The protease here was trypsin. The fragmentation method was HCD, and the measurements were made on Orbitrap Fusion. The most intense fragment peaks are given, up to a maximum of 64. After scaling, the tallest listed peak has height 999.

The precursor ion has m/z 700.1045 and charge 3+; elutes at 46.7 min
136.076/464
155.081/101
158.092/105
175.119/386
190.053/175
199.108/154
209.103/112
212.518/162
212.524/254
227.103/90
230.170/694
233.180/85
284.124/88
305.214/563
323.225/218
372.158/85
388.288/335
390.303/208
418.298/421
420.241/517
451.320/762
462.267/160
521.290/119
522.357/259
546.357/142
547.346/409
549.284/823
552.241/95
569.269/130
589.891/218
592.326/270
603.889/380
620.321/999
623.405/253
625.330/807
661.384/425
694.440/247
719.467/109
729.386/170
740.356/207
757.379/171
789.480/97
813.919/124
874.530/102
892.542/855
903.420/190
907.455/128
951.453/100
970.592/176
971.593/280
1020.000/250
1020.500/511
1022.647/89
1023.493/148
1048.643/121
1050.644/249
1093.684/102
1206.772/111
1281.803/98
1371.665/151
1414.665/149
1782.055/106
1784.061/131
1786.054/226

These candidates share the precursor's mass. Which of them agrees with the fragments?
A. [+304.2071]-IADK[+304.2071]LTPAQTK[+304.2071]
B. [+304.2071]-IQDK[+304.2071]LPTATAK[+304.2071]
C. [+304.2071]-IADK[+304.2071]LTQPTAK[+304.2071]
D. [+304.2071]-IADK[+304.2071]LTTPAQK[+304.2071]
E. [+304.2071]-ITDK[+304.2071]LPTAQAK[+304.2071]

Choice B, [+304.2071]-IQDK[+304.2071]LPTATAK[+304.2071]. In terms of matched b and y ions, the counts are 2 for A, 13 for B, 4 for C, 2 for D and 3 for E.

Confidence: very strong
Matched peaks:
mz,ion
451.320,y(1)
522.357,y(2)
623.405,y(3)
694.440,y(4)
892.542,y(6)
719.467,y(8)++
418.298,b(1)
546.357,b(2)
661.384,b(3)
1093.684,b(4)
547.346,b(4)++
1206.772,b(5)
603.889,b(5)++
874.530,y(6)-H2O
390.303,a(1)
789.480,internal QDK[+304.2071]L
305.214,intact tag